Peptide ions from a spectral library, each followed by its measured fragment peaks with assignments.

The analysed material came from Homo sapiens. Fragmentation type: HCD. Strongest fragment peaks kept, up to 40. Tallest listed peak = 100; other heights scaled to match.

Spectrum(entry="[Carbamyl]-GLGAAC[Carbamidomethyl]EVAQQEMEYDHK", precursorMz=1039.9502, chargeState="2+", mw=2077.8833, masses=np.array([187.11,214.12,251.12,266.16,271.14,279.12,284.17,290.08,342.18,360.16,361.12,375.24,378.17,384.19,389.15,399.20,408.16,413.21,460.19,491.19,514.23,562.26,602.26,633.29,667.34,691.31,822.34,951.39,997.57,1023.55,1062.42,1079.45,1190.49,1207.52,1261.54,1278.54,1377.60,1378.63,1506.65,1737.75]), heights=np.array([8.8,21.8,21.2,12.7,100.0,24.1,37.6,19.4,82.3,9.6,14.1,11.8,8.0,8.9,16.7,11.1,11.4,44.0,9.2,8.8,9.1,16.7,9.3,9.2,11.1,12.7,10.5,9.8,38.4,38.2,11.8,8.3,9.3,9.7,8.8,28.4,11.3,8.6,10.2,8.4]), assignment=["","b2","","y2-H2O","b3","","y2","internal C[Carbamidomethyl]E","b4","","internal AC[Carbamidomethyl]E","","","","internal C[Carbamidomethyl]EV","y3","","b5","internal AC[Carbamidomethyl]EV","","","y4","","","","y5","y6","y7","","","y8-NH3","y8","","","","y10","y11","","y12",""])
Posterior probability: 99%